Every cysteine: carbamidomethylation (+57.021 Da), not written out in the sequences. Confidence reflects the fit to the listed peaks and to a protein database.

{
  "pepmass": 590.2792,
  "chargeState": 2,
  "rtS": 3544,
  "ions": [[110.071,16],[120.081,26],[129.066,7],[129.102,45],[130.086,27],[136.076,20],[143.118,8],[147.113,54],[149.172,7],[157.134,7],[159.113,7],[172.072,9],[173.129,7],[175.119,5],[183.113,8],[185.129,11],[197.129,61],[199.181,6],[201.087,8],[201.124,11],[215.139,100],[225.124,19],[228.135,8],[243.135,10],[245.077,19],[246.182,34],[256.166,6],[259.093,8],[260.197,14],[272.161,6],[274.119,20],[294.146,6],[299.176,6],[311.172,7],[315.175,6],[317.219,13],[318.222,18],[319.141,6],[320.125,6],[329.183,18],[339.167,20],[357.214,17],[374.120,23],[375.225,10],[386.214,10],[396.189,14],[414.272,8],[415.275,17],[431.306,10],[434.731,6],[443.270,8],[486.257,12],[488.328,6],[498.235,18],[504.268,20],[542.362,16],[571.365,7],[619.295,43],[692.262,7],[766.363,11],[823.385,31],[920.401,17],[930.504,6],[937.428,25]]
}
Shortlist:
  ELNGFDEEVK | secure
PTMs: none; Explained intensity: 61%; Bond coverage: 8 of 9; Taxon: Fusobacterium nucleatum; Residues the ladder does not order: E1-L2
Peak identities: 215.14 a2 | 147.11 y1 | 129.10 y1-H2O | 619.30 y5 | 246.18 y2 | 823.39 y7 | 130.09 y1-NH3 | 120.08 imm. F | 937.43 y8 | 374.12 int(DEE) | 504.27 y4 | 339.17 b3-H2O | 225.12 b2-H2O | 245.08 int(DE) | 329.18 a3 | 920.40 y8-NH3 | 357.21 y3-H2O | 396.19 b4-H2O | 486.26 y4-H2O | 766.36 y6 | 243.14 b2 | 375.23 y3 | 172.07 int(NG) | 259.09 int(EE) | 228.14 int(LN) | 320.13 int(GFD) | 319.14 int(NGF)

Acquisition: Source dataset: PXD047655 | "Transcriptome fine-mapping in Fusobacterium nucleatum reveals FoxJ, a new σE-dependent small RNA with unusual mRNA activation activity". This sample is of Fusobacterium nucleatum subsp. nucleatum ATCC 23726 origin. Experimental condition: strain: ATCC 23726; material: cells; genome: NZ_CP028109.1. The protease here was trypsin. The spectra come from Orbitrap Fusion, and fragmentation was by HCD.